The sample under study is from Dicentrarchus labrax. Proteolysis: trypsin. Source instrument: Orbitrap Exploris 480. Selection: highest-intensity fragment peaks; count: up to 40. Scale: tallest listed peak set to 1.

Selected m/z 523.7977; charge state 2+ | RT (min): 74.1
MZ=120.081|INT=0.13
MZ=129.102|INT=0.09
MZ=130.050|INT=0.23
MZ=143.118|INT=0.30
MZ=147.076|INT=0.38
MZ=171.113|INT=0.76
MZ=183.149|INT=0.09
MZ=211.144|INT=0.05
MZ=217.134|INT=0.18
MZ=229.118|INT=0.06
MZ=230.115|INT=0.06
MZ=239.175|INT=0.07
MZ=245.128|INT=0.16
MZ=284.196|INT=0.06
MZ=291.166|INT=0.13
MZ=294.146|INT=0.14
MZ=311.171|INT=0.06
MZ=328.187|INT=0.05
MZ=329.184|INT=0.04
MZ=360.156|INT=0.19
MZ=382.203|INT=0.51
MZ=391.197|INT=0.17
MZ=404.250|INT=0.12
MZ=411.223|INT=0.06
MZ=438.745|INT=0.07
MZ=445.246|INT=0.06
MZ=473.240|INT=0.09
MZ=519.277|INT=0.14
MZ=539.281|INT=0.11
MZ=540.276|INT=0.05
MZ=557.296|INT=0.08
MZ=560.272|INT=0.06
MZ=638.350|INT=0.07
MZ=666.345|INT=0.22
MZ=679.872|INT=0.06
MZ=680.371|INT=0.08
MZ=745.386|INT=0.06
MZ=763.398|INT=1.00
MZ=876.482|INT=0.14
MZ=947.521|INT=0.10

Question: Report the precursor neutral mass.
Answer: M = (m/z − 1.00728) × 2 = 1045.581 Da.

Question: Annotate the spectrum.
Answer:
291.166 → y3 +SGK
404.250 → y4 +L
519.277 → y5 +D
666.345 → y6 +F
763.398 → y7 +P
382.203 → y7++
876.482 → y8 +L
438.745 → y8++
947.521 → y9 +A
171.113 → b2 +VA
284.196 → b3 +L
129.102 → y1-H2O
745.386 → y7-H2O
143.118 → a2
183.149 → internal-LP-CO
211.144 → internal-LP
217.134 → internal-PF-CO
229.118 → internal-DL
245.128 → internal-PF
360.156 → internal-PFD
473.240 → internal-LPFD
560.272 → internal-PFDLS
120.081 → imm. F

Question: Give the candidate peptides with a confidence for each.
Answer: VALPFDLSGK
Probability correct: 0.99

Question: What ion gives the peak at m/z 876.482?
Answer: m/z 876.482 is assigned as y8, that is, the last 8 residues (LPFDLSGK), charge 1+.

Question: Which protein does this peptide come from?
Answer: Vitellogenin domain-containing protein (pum2, A0A8C4GTF6), residues 2503 to 2512.

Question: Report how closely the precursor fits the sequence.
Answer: Against the calculated m/z of 523.7977, the error is 0.0 ppm.

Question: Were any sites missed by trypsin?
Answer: No, none.